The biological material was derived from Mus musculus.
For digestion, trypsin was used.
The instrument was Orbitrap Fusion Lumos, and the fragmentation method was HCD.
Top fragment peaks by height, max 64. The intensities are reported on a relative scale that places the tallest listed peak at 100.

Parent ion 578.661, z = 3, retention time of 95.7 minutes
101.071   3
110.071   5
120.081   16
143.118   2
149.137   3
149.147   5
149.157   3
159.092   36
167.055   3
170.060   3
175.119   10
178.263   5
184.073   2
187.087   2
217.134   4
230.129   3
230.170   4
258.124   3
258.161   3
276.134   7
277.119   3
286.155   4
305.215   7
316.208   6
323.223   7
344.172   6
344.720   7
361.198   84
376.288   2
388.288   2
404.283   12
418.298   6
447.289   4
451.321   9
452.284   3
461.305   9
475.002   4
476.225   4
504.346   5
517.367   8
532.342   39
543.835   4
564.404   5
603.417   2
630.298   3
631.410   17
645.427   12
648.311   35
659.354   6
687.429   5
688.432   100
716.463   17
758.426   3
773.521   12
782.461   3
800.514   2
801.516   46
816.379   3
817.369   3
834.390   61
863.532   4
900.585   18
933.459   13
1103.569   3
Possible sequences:
- [TMTpro]-VGAVGLVWATDWR - 99%
Modifications: a TMTpro tag on the N-terminus
Chemical formula: C75[13C]7H125N19[15N]2O20
Backbone bonds with an ion: 11 of 12
Source protein: Cytochrome b-c1 complex subunit 10 (Uqcr11, Q9CPX8)
Taxon: Mus musculus
Cleavage: one end was not made by the enzyme
Residues whose order the peaks leave open: A9-T10
Interpreted peaks:
- b5, 688.432
- y2, 361.198
- y6, 834.390
- b6, 801.516
- b3, 532.342
- imm W, 159.092
- y5, 648.311
- b7, 900.585
- b4, 631.410
- y7, 933.459
- b1, 404.283
- a6, 773.521
- y1, 175.119
- b2, 461.305
- tag ion, 305.215
- y2-17, 344.172
- a3, 504.346
- y3, 476.225
- int VW, 286.155
- y6-18, 816.379
- y9, 1103.569
- int WA-28, 230.129
- y6-17, 817.369
- int VW-28, 258.161
- int WA, 258.124
- y5-18, 630.298
- a1, 376.288
- a4, 603.417